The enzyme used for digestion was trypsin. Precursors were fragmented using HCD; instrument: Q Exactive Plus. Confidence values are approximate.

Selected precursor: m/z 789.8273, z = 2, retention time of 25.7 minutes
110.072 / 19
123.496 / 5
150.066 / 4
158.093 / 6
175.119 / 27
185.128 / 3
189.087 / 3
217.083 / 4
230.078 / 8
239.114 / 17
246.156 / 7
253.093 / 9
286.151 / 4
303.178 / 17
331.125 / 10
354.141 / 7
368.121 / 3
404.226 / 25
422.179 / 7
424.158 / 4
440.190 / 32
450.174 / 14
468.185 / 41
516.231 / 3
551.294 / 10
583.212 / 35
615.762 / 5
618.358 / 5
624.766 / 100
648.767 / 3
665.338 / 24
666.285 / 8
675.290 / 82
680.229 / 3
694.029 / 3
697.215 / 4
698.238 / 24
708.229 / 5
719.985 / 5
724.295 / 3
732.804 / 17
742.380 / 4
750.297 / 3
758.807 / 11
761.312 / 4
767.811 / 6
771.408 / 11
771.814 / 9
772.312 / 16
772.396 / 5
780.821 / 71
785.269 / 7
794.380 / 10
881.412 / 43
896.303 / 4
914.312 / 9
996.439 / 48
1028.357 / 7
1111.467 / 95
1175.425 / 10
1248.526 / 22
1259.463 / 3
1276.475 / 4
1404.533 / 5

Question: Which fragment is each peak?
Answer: y1 +R (175.12); y2 +A (246.16); y3 +G (303.18); y4 +T (404.23); y5 +F (551.29); y6 +N (665.34); y7 +E (794.38); y8 +S (881.41); y9 +D (996.44); y10 +D (1111.47); y11 +H (1248.53); y11^2+ (624.77); y12^2+ +T (675.29); y13^2+ +D (732.80); y14^2+ +G (761.31); b3 +GGD (230.08); b4 +T (331.13); b5 +H (468.19); b6 +D (583.21); b7 +D (698.24); b8 +S (785.27); b9 +E (914.31); b10 +N (1028.36); b11 +F (1175.43); b12 +T (1276.48); b14 +GA (1404.53); y1-NH3 (158.09); y3-NH3 (286.15); y11-H2O^2+ (615.76); y12-H2O^2+ (666.29); y13-NH3^2+ (724.30); b5-H2O (450.17); b7-H2O (680.23); b9-H2O (896.30); a5 (440.19); precursor-H2O^2+ (780.82); internal DT-CO (189.09); internal DT (217.08); internal TH (239.11); internal HD (253.09); internal DTH (354.14); internal HDD (368.12); imm(H) (110.07)

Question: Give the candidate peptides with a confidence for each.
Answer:
1. GGDTHDDSENFTGAR [0.99]

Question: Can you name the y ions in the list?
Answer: y1, y2, y3, y4, y5, y6, y7, y8, y9, y10, y11, y12, y13 and y14.

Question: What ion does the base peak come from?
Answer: m/z 624.766 is due to y11^2+, that is, the last 11 residues (HDDSENFTGAR), charge 2+.

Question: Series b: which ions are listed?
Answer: b3, b4, b5, b6, b7, b8, b9, b10, b11, b12 and b14.